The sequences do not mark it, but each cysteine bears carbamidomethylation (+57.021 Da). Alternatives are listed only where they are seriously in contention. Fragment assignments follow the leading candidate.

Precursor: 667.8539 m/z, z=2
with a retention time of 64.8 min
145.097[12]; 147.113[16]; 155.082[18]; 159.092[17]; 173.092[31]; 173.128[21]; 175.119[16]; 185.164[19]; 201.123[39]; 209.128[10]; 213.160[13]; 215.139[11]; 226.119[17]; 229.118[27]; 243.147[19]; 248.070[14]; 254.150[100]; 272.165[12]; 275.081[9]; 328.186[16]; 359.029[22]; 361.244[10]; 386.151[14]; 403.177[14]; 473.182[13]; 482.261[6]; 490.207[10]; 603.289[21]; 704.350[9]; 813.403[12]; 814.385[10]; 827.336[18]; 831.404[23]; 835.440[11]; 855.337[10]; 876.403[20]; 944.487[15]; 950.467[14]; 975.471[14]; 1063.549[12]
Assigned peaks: y3+ = 361.244; y7+ = 835.440; y8+ = 950.467; y9+ = 1063.549; b2+ = 173.092; b3+ = 272.165; y2-H2O+ = 215.139; y6-H2O+ = 704.350; b2-H2O+ = 155.082; b3-H2O+ = 254.150; b5-H2O+ = 482.261; a2+ = 145.097; internal-VLD = 328.186; internal-CNK = 403.177; internal-SCNK = 490.207
Peptide call: ATVLDLSCNKLT
ID confidence: high, 90%
Runners-up: none found
Mods: only the fixed ones
Formula: C56H99N15O20S
Mass error: +1.6 ppm
Matched intensity: 40%
Bond coverage: 5 of 11
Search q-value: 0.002
Protein match: Leucine-rich repeat-containing protein 59 (LRRC59, F6QIV1)
Protein's organism: Equus caballus
Stretches of unproven order: A1-T2, L6-N9, K10-T12

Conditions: Organism(s): Equus caballus. Digestion protease: trypsin. Fragmentation by HCD.